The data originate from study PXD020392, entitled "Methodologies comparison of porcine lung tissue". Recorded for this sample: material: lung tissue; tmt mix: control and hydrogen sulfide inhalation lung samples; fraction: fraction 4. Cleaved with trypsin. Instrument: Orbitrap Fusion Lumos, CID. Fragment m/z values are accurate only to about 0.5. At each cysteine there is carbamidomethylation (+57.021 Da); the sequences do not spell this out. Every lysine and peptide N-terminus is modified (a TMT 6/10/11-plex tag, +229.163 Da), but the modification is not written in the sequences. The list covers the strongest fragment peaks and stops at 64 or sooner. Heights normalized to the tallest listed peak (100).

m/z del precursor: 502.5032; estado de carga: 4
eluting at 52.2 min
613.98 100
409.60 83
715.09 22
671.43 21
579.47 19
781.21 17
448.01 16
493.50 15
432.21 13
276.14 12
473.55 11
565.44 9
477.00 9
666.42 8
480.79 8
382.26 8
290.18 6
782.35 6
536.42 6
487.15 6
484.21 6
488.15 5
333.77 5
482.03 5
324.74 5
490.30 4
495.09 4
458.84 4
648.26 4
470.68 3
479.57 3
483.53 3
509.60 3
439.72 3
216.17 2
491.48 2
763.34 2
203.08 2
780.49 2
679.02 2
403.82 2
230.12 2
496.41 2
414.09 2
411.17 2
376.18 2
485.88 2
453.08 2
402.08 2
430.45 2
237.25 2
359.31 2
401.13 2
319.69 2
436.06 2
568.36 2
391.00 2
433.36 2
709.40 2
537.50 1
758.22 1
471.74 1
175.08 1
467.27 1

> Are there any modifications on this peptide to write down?
No, there is none to report.

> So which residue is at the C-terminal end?
Residue: arginine (R).

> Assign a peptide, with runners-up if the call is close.
DSFSDPYAHVSFLHR
Match probability: 0.99
Close rivals: none close

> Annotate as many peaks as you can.
409.60 is y10+++; 432.21 is b2+; 433.36 is b2+ 13C; 448.01 is y11+++ or y7++; 477.00 is y12+++; 565.44 is y9++; 579.47 is b3+; 613.98 is y10++; 648.26 is b4-H2O+; 666.42 is b4+; 671.43 is y11++; 715.09 is y12++; 763.34 is b5-H2O+; 781.21 is b5+; 782.35 is b5+ 13C